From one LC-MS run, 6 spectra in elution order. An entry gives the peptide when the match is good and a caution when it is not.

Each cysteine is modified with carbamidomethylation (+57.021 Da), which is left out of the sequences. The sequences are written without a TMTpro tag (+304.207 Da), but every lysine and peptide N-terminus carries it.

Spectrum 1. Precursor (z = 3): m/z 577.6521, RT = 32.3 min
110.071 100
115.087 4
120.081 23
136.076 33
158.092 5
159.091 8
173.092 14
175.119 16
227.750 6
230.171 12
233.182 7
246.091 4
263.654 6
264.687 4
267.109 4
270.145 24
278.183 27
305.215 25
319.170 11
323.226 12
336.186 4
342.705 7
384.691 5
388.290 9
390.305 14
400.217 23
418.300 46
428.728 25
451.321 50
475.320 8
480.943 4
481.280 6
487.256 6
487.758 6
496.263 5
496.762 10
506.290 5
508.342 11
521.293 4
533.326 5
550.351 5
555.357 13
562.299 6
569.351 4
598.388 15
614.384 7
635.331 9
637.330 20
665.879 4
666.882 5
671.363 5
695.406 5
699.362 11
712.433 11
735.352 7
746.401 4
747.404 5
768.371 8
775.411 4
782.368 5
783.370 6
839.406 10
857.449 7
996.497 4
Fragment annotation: 110.071 is imm(H) | 451.321 is y1 | 418.300 is b1 | 136.076 is imm(Y) | 278.183 is b2^2+ | 305.215 is tag ion | 428.728 is b5^2+ | 120.081 is imm(F) | 400.217 is b4^2+ | 598.388 is y2 | 390.305 is a1 | 555.357 is b2 | 712.433 is y3 | 342.705 is b3^2+ | 695.406 is y3-NH3 | 267.109 is int HE
Peptide candidates:
  IHEN[Deamidated]GYNFK (prob. 0.99)
PTMs: deamidation on N4
Matched intensity: 54%
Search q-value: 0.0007
Measured neutral mass: 1729.934 Da

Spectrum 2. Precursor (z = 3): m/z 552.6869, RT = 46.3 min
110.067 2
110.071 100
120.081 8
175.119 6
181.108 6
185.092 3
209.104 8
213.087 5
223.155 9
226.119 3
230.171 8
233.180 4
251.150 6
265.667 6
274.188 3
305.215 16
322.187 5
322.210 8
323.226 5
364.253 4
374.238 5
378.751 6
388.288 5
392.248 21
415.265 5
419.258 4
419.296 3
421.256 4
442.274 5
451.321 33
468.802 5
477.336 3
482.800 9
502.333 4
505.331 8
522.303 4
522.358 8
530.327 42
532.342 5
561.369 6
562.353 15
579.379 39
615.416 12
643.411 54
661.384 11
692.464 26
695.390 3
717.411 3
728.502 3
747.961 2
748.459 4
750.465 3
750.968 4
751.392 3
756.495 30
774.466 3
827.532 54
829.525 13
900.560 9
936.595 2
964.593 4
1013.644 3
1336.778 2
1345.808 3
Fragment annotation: 110.071 is imm(H) | 643.411 is b3 | 827.532 is b5 | 530.327 is b2 | 579.379 is y2 | 451.321 is y1 | 756.495 is b4 | 692.464 is y3 | 305.215 is tag ion | 562.353 is y2-NH3 | 829.525 is y4 | 615.416 is a3 | 900.560 is y5 | 223.155 is int HI-CO | 482.800 is b6^2+ | 209.104 is int AH | 181.108 is int AH-CO | 561.369 is y2-H2O | 251.150 is int HI | 322.187 is int IAH | 415.265 is y4^2+ | 442.274 is y5-NH3^2+ | 964.593 is b6 | 502.333 is a2 | 1013.644 is y6 | 728.502 is a4 | 936.595 is a6
Peptide candidates:
  PQIIAHIQK (prob. 0.99)
PTMs: only the fixed ones
Matched intensity: 74%
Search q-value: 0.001
Measured neutral mass: 1655.039 Da

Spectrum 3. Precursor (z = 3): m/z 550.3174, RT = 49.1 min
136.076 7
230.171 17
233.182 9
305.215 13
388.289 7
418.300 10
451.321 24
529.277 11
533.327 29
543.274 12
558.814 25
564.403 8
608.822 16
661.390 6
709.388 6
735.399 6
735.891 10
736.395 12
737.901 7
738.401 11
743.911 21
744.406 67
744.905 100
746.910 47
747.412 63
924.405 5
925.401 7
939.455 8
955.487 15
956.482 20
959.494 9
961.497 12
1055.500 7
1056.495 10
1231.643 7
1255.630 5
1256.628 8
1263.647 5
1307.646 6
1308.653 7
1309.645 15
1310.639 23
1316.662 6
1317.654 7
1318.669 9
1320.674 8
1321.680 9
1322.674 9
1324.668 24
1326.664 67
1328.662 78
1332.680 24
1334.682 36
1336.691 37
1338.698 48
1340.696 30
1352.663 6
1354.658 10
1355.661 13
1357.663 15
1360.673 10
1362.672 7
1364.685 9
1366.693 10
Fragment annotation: 533.327 is b2 | 558.814 is y7^2+ | 451.321 is y1 | 305.215 is tag ion | 418.300 is b1 | 564.403 is y2 | 1231.643 is y8 | 661.390 is b3
Peptide candidates:
  LDQVSSEIK, carrying a sodium ion in place of a proton (+21.982 Da) at an undetermined site (prob. 0.35)
Measured neutral mass: 1647.930 Da

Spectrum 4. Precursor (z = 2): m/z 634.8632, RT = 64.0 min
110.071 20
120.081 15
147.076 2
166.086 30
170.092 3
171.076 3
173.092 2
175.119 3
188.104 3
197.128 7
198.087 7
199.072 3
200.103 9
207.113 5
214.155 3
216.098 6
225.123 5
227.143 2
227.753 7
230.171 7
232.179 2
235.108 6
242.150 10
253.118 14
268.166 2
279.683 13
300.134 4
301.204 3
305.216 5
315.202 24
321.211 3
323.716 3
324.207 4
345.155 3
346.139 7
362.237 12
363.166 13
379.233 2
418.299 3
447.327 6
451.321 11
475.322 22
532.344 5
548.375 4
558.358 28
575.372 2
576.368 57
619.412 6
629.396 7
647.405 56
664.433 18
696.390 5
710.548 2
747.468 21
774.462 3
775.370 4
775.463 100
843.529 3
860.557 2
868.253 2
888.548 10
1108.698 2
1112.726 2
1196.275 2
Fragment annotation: 775.463 is b5 | 576.368 is b3 | 647.405 is b4 | 166.086 is y1 | 558.358 is b3-H2O | 475.322 is b2 | 747.468 is a5 | 120.081 is imm(F) | 253.118 is y2 | 363.166 is y3-H2O | 362.237 is b1 | 888.548 is b6 | 242.150 is int QI | 200.103 is int AQ | 629.396 is b4-H2O | 198.087 is int QS-H2O | 216.098 is int QS | 447.327 is a2 | 235.108 is y2-H2O | 619.412 is a4 | 305.216 is tag ion | 548.375 is a3 | 214.155 is int QI-CO | 188.104 is int QS-CO | 173.092 is int TA | 860.557 is a6
Peptide candidates:
  GLTAQIQSF (prob. 0.99)
PTMs: only the fixed ones
Matched intensity: 70%
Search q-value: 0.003
Measured neutral mass: 1267.712 Da
Termini: one end was not made by the enzyme

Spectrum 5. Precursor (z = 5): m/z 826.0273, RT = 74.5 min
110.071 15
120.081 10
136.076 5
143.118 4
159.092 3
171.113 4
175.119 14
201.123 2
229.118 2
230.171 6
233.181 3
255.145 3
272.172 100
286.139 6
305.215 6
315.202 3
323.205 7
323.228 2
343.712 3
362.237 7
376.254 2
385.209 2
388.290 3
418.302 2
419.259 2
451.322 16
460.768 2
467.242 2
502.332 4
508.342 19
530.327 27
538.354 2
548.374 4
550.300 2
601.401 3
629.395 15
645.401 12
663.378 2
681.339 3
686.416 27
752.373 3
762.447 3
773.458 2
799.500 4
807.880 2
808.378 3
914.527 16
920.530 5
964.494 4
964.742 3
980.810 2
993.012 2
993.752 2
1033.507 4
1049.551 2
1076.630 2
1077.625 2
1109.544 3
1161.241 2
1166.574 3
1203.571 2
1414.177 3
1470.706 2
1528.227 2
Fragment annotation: 451.322 is y1 | 110.071 is imm(H) | 645.401 is b3 | 120.081 is imm(F) | 323.205 is b3^2+ | 305.215 is tag ion | 286.139 is int GDI | 920.530 is b5 | 1077.625 is b6 isotope | 460.768 is b5^2+ | 773.458 is b4 | 1076.630 is b6
Peptide candidates:
  SRPQFRGDIHGRNLSNEEM[Oxidation]IQAADELEEMK selected as M+1 (prob. 0.30)
  SRPQFRGDIHGRNLSNEEMIQAADELEEM[Oxidation]K selected as M+1 (prob. 0.25)
Measured neutral mass: 4125.100 Da (M+1 peak)

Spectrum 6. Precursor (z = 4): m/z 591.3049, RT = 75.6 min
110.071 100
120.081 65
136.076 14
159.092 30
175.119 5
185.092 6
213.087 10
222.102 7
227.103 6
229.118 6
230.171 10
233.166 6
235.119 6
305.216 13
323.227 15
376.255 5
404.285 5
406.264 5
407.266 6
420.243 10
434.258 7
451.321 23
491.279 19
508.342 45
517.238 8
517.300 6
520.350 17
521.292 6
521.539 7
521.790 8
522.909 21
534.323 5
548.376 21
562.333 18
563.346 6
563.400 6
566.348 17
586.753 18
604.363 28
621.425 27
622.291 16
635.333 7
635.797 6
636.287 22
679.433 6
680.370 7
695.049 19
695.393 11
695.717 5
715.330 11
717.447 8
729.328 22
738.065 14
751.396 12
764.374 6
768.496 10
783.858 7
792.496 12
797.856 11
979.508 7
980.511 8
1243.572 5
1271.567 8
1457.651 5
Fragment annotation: 110.071 is imm(H) | 120.081 is imm(F) | 508.342 is y2 | 159.092 is imm(W) | 621.425 is y3 | 451.321 is y1 | 305.216 is tag ion | 797.856 is b10^2+ | 768.496 is y4 | 1271.567 is b8 | 635.333 is b3 | 434.258 is b1 | 764.374 is b4 | 521.292 is b2 | 406.264 is a1 | 1457.651 is b9 | 1243.572 is a8
Peptide candidates:
  ESNEEEQVWHFLGK and a sodium ion in place of a proton (+21.982 Da), position not fixed by the fragments (prob. 0.90)
Measured neutral mass: 2361.190 Da

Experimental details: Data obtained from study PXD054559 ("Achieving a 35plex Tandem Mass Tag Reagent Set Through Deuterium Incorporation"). The specimen is from Homo sapiens. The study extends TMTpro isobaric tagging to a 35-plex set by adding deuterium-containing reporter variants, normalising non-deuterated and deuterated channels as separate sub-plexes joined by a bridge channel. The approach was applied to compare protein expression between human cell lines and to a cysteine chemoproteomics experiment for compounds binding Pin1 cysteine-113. Sample details: material: cells. The peptides result from digestion with trypsin. Fragmentation | HCD.